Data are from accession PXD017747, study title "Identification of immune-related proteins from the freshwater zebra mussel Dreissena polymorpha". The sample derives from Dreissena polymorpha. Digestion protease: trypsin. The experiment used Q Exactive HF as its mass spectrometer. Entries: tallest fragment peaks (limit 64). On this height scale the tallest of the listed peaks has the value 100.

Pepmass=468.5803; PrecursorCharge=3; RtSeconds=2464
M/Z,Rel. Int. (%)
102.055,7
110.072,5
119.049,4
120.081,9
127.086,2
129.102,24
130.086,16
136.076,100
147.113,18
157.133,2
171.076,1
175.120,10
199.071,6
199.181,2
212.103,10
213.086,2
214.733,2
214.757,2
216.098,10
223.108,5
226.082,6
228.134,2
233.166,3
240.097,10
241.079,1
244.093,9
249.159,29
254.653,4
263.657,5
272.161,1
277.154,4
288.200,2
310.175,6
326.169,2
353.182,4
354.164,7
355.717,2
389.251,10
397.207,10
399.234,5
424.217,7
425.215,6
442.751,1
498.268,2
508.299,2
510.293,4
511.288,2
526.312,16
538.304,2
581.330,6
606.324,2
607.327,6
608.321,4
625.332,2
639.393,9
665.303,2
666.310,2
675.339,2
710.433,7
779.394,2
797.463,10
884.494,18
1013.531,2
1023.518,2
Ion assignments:
y1 +R	175.12
y2 +L	288.20
y3 +T	389.25
y4 +H	526.31
y4²⁺	263.66
y5 +L	639.39
y6 +A	710.43
y6²⁺	355.72
y7 +S	797.46
y7²⁺	399.23
y8 +S	884.49
y8²⁺	442.75
y9 +E	1013.53
b2 +YL	277.15
y4-H2O	508.30
y4-H2O²⁺	254.65
y9-H2O²⁺	498.27
a2	249.16
int(NE-CO)	216.10
int(NE-H2O)	226.08
int(LN)	228.13
int(NE)	244.09
int(SAL)	272.16
E immonium	102.06
H immonium	110.07
Y immonium	136.08
Match: YLNESSALHTLR (prob. 99%)
Molecular formula: C61H98N18O20
Theoretical neutral mass: 1402.7205 Da
Error: -1.0 ppm
Matched intensity: 58%
Backbone bonds with an ion: 10 of 11
Source protein: Myosin motor domain-containing protein (DPMN_000729, A0A9D4MHX9)
Observed mass: 1402.719 Da